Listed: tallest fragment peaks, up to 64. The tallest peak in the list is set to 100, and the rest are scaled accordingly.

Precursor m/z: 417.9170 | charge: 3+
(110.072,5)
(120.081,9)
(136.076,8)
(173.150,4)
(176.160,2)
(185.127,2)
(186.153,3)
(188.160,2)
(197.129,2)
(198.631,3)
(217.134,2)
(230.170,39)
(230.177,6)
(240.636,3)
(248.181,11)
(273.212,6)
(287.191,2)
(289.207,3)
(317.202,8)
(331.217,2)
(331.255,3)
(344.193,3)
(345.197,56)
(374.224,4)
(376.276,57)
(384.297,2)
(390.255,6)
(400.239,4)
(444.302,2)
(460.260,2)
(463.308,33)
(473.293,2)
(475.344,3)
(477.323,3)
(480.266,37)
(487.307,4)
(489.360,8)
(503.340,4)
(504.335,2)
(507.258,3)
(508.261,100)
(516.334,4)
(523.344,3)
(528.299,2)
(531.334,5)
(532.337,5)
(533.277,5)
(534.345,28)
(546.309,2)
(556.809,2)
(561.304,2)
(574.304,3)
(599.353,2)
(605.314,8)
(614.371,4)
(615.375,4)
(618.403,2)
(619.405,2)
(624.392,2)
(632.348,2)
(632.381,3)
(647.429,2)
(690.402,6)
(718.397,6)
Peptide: [TMT6plex]-DYPLASK[TMT6plex] (confidence 99%)
Formula: C52[13C]8H96N10[15N]2O16
Calculated mass: 1250.7276 Da
Intensity explained: 70%
Backbone bonds with an ion: 6 of 6
Measured neutral mass: 1250.729 Da
Matched peaks: Y immonium at 136.076, int LA at 185.127, whole tag at 230.170, a1 at 317.202, b1 at 345.197, y1 at 376.276, y2 at 463.308, a2 at 480.266, b2 at 508.261, y3-H2O at 516.334, y3 at 534.345, b3 at 605.314, y4 at 647.429, a4 at 690.402, b4 at 718.397

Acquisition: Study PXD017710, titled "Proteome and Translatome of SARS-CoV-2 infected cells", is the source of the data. The specimen is from Homo sapiens. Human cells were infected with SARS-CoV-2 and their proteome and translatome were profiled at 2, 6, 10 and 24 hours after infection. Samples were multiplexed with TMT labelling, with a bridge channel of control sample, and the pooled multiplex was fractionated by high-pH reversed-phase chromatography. The sample: run type: fraction series; material: cells; fraction: 4. The digestion used trypsin. Acquisition details: instrument Q Exactive HF, fragmentation HCD.